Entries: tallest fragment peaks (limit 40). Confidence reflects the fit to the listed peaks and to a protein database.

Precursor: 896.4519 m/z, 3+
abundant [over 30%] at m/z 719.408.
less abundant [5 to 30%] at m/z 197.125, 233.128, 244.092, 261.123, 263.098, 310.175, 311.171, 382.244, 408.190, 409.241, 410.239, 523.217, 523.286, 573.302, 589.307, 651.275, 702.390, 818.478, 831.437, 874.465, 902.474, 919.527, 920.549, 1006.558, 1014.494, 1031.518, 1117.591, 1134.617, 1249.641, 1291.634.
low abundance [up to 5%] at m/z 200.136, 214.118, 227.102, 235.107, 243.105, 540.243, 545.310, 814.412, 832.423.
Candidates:
1. AKQNFLEAEPYFDQSTVPVNVYK 99%
Mods: none; Molecular formula: C124H183N29O38; Intensity explained: 89%; Bonds covered: 16 of 22; Source protein: ferredoxin--NADP(+) reductase (PHATRDRAFT_23717, B7GCT8); Species: Phaeodactylum tricornutum; Measured neutral mass: 2686.334 Da; Order not fixed by the main ion series: A1-K2, Q3-F5, P10-Y11, P18-V19, Y22-K23
Peak identities: 719.408: y6; 311.171: b3-NH3; 410.239: int(VPVN); 1031.518: b9; 233.128: int(PY-CO); 1006.558: y9; 523.217: int(PYFD); 261.123: int(PY); 919.527: y8; 310.175: y2; 818.478: y7; 702.390: b6; 523.286: y4; 831.437: b7; 1249.641: y11; 902.474: b8; 244.092: int(DQ); 651.275: int(PYFDQ); 1117.591: y10-NH3; 1291.634: b11; 408.190: int(PYF); 573.302: int(PVNVY); 1014.494: b9-NH3; 1134.617: y10; 589.307: b5; 409.241: y3; 227.102: int(EP); 200.136: b2; 214.118: int(VN); 814.412: b7-NH3

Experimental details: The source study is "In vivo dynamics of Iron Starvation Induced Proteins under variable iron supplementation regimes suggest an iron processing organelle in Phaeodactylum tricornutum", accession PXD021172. The origin of the sample is Phaeodactylum tricornutum. Conditions of this sample: material: cells. Protein cleavage by trypsin. These spectra were measured on Q Exactive Plus.